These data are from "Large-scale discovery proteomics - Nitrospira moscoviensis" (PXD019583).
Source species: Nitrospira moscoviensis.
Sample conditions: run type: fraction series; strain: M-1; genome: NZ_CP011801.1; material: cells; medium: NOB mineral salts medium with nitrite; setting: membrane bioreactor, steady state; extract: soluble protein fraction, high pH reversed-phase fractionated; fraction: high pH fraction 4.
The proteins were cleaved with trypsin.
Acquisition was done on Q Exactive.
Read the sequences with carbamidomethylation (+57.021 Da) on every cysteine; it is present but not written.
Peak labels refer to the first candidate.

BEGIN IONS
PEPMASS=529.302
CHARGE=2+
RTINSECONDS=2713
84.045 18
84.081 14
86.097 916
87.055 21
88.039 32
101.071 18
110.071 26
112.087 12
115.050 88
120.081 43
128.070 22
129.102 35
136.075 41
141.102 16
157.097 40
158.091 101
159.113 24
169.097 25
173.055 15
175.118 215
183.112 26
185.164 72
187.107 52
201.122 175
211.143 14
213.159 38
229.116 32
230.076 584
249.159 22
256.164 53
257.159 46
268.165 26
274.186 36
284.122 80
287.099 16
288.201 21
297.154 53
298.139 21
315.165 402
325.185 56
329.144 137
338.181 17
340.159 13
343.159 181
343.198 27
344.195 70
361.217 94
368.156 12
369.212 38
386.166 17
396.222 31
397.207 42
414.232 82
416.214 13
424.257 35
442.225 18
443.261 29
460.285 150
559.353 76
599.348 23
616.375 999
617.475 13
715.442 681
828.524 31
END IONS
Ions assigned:
imm(L/I): 86.097
a2: 87.055
imm(D): 88.039
imm(R-NH3): 112.087
b2: 115.050
VG-CO internal: 129.102
VG internal: 157.097
y1-NH3: 158.091
VS-CO internal: 159.113
VS-H2O internal: 169.097
GD internal: 173.055
y1: 175.118
IV-CO internal: 185.164
VS internal: 187.107
DI-CO internal: 201.122
IV internal: 213.159
DI internal: 229.116
b3: 230.076
VGV internal: 256.164
y2-NH3: 257.159
y2: 274.186
a4: 315.165
b4: 343.159
GVVS internal: 343.198
y3-NH3: 344.195
y3: 361.217
a5: 414.232
b5: 442.225
y4-NH3: 443.261
y4: 460.285
y5: 559.353
y6-NH3: 599.348
y6: 616.375
y7: 715.442
y8: 828.524
Match: GGDIVGVVSVR
Probability correct: 99%
Elemental formula: C45H80N14O15
Calculated monoisotopic mass: 1056.5928 Da
Cleavages seen: 9 of 10
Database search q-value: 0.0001
Neutral mass: 1056.589 Da
Order taken from the database: none